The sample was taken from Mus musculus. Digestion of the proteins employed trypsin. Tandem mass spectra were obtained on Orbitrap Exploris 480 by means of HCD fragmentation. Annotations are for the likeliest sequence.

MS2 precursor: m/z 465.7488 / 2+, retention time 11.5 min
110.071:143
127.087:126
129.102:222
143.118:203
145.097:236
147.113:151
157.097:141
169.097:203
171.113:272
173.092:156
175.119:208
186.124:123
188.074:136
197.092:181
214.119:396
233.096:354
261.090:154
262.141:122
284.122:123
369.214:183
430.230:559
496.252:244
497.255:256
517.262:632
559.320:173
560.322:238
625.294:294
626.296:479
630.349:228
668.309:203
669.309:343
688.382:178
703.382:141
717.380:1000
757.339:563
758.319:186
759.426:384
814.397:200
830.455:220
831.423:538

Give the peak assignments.
y1-H2O: 129.10
y1: 147.11
a2: 186.12
b2-NH3: 197.09
b2: 214.12
y2: 262.14
b3-NH3: 284.12
internal LSPA: 369.21
y4: 430.23
y5: 517.26
y6: 630.35
y7: 717.38
y8-NH3: 814.40
y8: 831.42

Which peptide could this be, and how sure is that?
VNSLSPADK
Match probability: 99%
Could also be: -

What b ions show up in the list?
b2.

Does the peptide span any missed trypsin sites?
Missed cleavages: none.

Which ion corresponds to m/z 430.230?
m/z: 430.230 | Ion: y4 | Description: the last 4 residues (PADK), charge 1+

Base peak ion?
m/z 717.380 represents y7, namely the last 7 residues (SLSPADK), charge 1+.